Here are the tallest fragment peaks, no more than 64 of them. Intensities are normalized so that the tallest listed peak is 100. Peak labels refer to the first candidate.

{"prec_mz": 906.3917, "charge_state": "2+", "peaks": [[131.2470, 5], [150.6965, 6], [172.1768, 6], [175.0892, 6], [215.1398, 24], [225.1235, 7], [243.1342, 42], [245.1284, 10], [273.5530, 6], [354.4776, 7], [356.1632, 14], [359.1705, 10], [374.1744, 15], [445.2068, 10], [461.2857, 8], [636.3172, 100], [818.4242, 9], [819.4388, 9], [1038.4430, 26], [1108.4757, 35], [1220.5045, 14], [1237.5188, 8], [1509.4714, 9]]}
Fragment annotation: 636.3172: y5, 1108.4757: y10, 243.1342: b2 +EL, 374.1744: b3 +M, 445.2068: b4 +A, 225.1235: b2-H2O, 356.1632: b3-H2O, 215.1398: a2, 245.1284: int. PF, 359.1705: int. PFN
ID: ELMAMQAGNDDPFNMK
How sure: highly likely, 90%
Modified residues: none
Molecular formula: C75H118N20O26S3
Theoretical neutral mass: 1810.7688 Da
Precursor mass error: +0.0 ppm
Bond coverage: 5 of 15
Order taken from the database: E1-L2, M5-Q6, A7-D11, P12-K16

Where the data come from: Species in the dataset: Spodoptera frugiperda and Trichoplusia ni. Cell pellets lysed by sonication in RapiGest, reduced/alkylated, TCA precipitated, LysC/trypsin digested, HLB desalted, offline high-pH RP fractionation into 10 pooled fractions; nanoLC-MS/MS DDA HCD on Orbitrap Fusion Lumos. Sample details: strain: High Five; material: cells; extract: tryptic peptides, high pH reversed-phase prefractionated; method: MaxQuant Andromeda peak list, HCD FTMS. Protein cleavage by trypsin. The peak lists were processed by MaxQuant, which moves fragments of known charge to their 1+ m/z.